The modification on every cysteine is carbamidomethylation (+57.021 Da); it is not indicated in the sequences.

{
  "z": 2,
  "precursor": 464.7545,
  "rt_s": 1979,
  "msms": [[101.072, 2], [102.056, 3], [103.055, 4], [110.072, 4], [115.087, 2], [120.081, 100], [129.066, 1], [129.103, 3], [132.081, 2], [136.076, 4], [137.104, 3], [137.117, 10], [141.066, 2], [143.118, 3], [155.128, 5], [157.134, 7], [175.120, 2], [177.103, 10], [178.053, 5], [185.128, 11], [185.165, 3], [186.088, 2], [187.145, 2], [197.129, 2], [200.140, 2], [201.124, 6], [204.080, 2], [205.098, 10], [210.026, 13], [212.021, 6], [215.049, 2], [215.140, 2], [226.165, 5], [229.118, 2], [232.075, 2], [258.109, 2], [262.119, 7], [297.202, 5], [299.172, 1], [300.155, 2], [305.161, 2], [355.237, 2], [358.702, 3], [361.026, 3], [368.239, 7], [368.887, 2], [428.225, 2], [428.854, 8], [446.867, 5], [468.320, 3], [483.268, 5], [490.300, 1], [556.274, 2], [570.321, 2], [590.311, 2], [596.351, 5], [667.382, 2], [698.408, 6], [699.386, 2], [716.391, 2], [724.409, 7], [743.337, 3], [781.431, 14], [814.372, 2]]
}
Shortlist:
1. FGGALDAAAK[Label:13C(6)15N(2)], 99%
Modifications: a heavy SILAC label on K10 | Chemical formula: C35[13C]6H65N9[15N]2O13 | Precursor mass error: +4.2 ppm | Matched intensity: 66% | Backbone bonds with an ion: 9 of 9 | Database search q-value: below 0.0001 | Protein match: ATP-citrate synthase (ACLY, P53396)
Peak annotations:
120.081: imm F
781.431: y9
185.128: internal AL
177.103: a2
137.117: y1-H2O
205.098: b2
157.134: internal AL-CO
262.119: b3
368.239: y4
724.409: y8
201.124: internal LD-CO
155.128: y1
226.165: y2
483.268: y5
297.202: y3
596.351: y6
428.225: b5-H2O
229.118: internal LD
300.155: internal ALD
258.109: internal DAA
101.072: internal GA-CO
186.088: internal GGA
667.382: y7
129.066: internal GA
299.172: internal GGAL

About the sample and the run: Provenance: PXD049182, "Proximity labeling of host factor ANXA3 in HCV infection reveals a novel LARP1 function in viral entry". Protein cleavage by trypsin. Spectra were recorded on Q Exactive using HCD fragmentation.